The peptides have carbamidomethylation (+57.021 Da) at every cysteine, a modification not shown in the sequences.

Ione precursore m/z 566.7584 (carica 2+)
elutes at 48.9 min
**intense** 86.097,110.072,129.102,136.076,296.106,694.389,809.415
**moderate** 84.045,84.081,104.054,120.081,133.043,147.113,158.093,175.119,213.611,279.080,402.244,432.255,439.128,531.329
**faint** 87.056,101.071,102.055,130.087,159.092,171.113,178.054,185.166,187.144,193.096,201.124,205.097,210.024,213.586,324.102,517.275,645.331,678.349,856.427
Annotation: 86.097 = Imm-L/I | 133.043 = a1 | 136.076 = Imm-Y | 158.093 = y1-NH3 | 171.113 = internal GL | 175.119 = y1 | 201.124 = internal LS | 296.106 = a2 | 324.102 = b2 | 432.255 = y4 | 439.128 = b3 | 531.329 = y5 | 694.389 = y6 | 809.415 = y7
Candidate: CYDYVGLSR
Confidence in the match: very high
Intensity explained: 58%
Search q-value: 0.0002
Taxon: Dreissena polymorpha
Precursor neutral mass: 1131.502 Da
Stretches of unproven order: C1-Y2, G6-S8

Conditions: This sample is of Dreissena polymorpha origin. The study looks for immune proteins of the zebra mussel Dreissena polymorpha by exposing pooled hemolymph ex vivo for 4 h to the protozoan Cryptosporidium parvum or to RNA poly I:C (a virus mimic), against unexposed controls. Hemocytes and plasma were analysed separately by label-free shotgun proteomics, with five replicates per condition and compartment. The proteins were cleaved with trypsin. Spectra from Q Exactive HF.